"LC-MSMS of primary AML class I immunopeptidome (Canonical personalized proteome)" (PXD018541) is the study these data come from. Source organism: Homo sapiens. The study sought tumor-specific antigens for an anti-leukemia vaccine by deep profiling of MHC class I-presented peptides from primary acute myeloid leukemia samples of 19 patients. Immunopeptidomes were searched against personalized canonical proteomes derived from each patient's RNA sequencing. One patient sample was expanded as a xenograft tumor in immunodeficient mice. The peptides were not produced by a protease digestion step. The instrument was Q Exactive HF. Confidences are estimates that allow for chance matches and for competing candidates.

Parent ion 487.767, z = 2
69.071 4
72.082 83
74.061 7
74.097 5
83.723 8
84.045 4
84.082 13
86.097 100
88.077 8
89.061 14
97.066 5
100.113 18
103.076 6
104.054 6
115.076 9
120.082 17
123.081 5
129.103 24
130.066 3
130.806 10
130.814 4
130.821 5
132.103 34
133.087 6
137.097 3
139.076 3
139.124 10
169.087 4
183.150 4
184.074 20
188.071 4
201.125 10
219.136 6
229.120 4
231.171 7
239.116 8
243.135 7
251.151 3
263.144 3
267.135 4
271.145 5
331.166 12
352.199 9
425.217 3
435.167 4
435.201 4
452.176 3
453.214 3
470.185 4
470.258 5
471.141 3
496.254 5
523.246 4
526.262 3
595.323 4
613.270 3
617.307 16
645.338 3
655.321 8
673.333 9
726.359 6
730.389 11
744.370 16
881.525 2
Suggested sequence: THLSSFAVL
Probability correct: 0.99
Alternatives: none found
Modified residues: none
Intensity explained: 51%
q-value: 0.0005
Taxon: Homo sapiens
Fragment ions:
m/z 72.082: immonium V
m/z 74.061: a1
m/z 86.097: immonium L/I
m/z 120.082: immonium F
m/z 132.103: y1
m/z 201.125: internal LS
m/z 231.171: y2
m/z 239.116: b2
m/z 251.151: internal HL
m/z 352.199: b3
m/z 425.217: internal HLSS
m/z 526.262: b5
m/z 645.338: a6
m/z 655.321: b6-H2O
m/z 673.333: b6
m/z 726.359: b7-H2O
m/z 744.370: b7